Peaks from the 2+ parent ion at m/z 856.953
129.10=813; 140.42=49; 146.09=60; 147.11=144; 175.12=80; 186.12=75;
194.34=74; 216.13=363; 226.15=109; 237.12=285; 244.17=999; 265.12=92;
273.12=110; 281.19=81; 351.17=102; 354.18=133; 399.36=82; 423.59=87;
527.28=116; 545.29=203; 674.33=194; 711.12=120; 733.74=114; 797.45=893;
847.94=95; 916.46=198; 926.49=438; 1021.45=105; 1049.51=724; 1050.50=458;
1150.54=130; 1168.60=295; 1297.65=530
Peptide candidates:
1. ISSKEEIEPAANSLPK | 90%
Modifications: none
Elemental formula: C74H125N19O27
Order not fixed by the main ion series: I1-K4, P9-L14
Annotated peaks:
129.10=813 y1-H2O; 140.42=49 unassigned; 146.09=60 unassigned; 147.11=144 y1; 175.12=80 unassigned; 186.12=75 unassigned;
194.34=74 unassigned; 216.13=363 internal-SK; 226.15=109 y2-H2O; 237.12=285 unassigned; 244.17=999 y2; 265.12=92 unassigned;
273.12=110 internal-ANS; 281.19=81 unassigned; 351.17=102 unassigned; 354.18=133 internal-PAAN; 399.36=82 unassigned; 423.59=87 unassigned;
527.28=116 b5-H2O; 545.29=203 b5; 674.33=194 b6; 711.12=120 unassigned; 733.74=114 unassigned; 797.45=893 y8;
847.94=95 precursor-H2O(2+); 916.46=198 b8; 926.49=438 y9; 1021.45=105 unassigned; 1049.51=724 unassigned; 1050.50=458 unassigned;
1150.54=130 unassigned; 1168.60=295 y11; 1297.65=530 y12

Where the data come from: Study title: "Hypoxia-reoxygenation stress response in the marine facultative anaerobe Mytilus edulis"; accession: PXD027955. Source organism: Mytilus edulis. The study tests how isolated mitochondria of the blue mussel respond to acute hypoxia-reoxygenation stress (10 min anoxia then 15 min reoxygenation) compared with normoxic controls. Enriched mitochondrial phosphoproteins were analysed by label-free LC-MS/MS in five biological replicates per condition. Conditions of this sample: material: digestive gland mitochondria; extract: phosphoprotein enrichment; treatment: normoxic control. The proteins had been digested by trypsin. The spectra were recorded on Q Exactive.